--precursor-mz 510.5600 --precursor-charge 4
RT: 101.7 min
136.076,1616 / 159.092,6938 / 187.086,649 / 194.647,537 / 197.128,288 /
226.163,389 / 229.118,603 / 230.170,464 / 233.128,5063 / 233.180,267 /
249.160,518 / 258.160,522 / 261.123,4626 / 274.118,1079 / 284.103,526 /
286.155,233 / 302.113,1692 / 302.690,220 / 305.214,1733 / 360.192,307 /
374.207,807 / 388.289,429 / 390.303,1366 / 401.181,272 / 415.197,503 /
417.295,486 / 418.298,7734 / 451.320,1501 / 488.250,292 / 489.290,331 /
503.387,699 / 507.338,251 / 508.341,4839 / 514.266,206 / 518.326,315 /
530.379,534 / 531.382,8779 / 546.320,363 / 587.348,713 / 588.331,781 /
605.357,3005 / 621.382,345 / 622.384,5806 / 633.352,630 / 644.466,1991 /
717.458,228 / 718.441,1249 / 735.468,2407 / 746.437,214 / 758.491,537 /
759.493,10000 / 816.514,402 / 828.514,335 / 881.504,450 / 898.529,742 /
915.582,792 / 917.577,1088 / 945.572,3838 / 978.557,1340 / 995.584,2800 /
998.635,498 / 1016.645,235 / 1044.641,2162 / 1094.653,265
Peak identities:
y1: 451.320
y1++: 226.163
y2: 508.341
y3: 622.384
y4: 735.468
y5: 898.529
y6: 995.584
y7: 1094.653
b1: 418.298
b2: 531.382
b3: 644.466
b4: 759.493
b5: 945.572
b6: 1044.641
y3-NH3: 605.357
y4-H2O: 717.458
y4-NH3: 718.441
y5-NH3: 881.504
y6-NH3: 978.557
a1: 390.303
a2: 503.387
a5: 917.577
a6: 1016.645
int. VP: 197.128
int. LD: 229.118
int. PY-CO: 233.128
int. WV-CO: 258.160
int. PY: 261.123
int. DW-CO: 274.118
int. WV: 286.155
int. DW: 302.113
int. VPY: 360.192
int. PYI: 374.207
int. DWV: 401.181
int. LDW: 415.197
int. PYIN: 488.250
int. LDWV: 514.266
immonium Y: 136.076
immonium W: 159.092
cleaved tag: 305.214
Top hit: [TMTpro]-LILDWVPYINGK[TMTpro]
Confidence: 99%
Modifications: a TMTpro tag on the N-terminus and a TMTpro tag on K12
Formula: C86[13C]14H157N17[15N]4O23
Precursor error: -0.2 ppm
Share of listed intensity explained: 89%
Source protein: Cytochrome b-c1 complex subunit 10 (Uqcr11, A9UMV7)
Position in protein: 40-51
Species: Rattus norvegicus
Precursor neutral mass: 2038.211 Da
Order taken from the database: none

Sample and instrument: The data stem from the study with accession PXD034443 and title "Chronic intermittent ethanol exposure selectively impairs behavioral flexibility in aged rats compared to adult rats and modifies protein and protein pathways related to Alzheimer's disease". The specimen is from Rattus norvegicus. Sample details: material: hippocampus; time: young adult (8 weeks old at start); tmt mix: ethanol gavage and water gavage rats; fraction: 24. For digestion, trypsin was used. Instrument = Q Exactive HF.